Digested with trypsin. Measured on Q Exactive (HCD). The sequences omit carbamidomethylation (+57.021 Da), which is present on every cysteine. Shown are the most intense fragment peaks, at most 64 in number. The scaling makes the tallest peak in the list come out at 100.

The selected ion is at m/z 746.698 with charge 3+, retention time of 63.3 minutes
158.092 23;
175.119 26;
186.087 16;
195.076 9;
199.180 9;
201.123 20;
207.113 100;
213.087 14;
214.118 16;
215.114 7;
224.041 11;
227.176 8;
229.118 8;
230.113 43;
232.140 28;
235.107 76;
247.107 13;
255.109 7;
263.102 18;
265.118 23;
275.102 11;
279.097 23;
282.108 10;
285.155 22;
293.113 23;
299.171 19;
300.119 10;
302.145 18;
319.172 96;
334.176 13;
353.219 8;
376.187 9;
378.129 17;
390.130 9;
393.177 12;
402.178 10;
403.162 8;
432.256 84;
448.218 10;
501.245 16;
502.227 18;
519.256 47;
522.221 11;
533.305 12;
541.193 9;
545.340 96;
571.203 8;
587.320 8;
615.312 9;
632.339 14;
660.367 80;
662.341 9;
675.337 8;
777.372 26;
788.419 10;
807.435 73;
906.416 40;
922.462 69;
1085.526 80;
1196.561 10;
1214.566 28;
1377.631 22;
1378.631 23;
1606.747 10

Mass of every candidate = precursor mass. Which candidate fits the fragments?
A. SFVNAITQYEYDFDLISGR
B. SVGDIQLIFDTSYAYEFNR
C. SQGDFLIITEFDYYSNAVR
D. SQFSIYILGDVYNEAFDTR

(A)

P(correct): 99%
Peaks accounted for:
ion	m/z
y1	175.119
y2	232.140
y3	319.172
y4	432.256
y5	545.340
y6	660.367
y7	807.435
y8	922.462
y9	1085.526
y10	1214.566
y11	1377.631
y13	1606.747
b2	235.107
b3	334.176
b4	448.218
b5	519.256
b6	632.339
y1-NH3	158.092
y2-NH3	215.114
y3-NH3	302.145
y10-H2O	1196.561
b5-H2O	501.245
b5-NH3	502.227
b6-NH3	615.312
a2	207.113
int(NA)	186.087
int(LI-CO)	199.180
int(IS)	201.123
int(VN)	214.118
int(LI)	227.176
int(DL)	229.118
int(TQ)	230.113
int(DF)	263.102
int(YE-CO)	265.118
int(YE-H2O)	275.102
int(YD)	279.097
int(VNA)	285.155
int(YE)	293.113
int(NAI)	299.171
int(FDL)	376.187
int(DFD)	378.129
int(TQY)	393.177
int(TQYE)	522.221
int(YDFD)	541.193
int(YEYD)	571.203
y11 13C	1378.631